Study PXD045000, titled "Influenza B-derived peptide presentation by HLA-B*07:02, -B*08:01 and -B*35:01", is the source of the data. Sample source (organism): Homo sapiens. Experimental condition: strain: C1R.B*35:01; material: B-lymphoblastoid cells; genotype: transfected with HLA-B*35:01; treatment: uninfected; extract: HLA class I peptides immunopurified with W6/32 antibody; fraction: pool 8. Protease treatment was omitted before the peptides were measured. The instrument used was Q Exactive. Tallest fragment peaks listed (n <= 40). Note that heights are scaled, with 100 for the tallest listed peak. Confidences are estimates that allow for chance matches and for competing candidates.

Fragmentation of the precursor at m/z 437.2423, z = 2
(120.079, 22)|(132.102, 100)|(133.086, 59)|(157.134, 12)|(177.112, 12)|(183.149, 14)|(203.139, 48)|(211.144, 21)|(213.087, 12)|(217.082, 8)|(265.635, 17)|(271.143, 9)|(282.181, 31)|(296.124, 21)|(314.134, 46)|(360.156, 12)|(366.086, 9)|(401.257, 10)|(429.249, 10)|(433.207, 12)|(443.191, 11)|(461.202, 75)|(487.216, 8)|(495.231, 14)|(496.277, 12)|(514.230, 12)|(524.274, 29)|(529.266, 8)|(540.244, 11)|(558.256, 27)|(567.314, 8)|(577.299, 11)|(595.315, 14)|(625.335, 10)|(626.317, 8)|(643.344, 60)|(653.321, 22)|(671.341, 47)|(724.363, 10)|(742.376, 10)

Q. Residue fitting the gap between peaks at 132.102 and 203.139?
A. The separation is 71.037, consistent with alanine (A) at residue mass 71.037.

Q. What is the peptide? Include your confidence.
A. FPDTPLAL (probable, 95%)

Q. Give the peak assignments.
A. 132.102 = y1, 203.139 = y2, 360.156 = b3, 461.202 = b4, 558.256 = b5, 671.341 = b6, 742.376 = b7, 443.191 = b4-H2O, 540.244 = b5-H2O, 724.363 = b7-H2O, 433.207 = a4, 643.344 = a6, 183.149 = PL-CO internal, 211.144 = PL internal, 213.087 = PD internal, 217.082 = DT internal, 282.181 = PLA internal, 296.124 = PDT-H2O internal, 314.134 = PDT internal, 524.274 = PDTPL internal, 120.079 = imm(F)

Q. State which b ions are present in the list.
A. b3, b4, b5, b6 and b7.

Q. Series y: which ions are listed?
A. y1 and y2.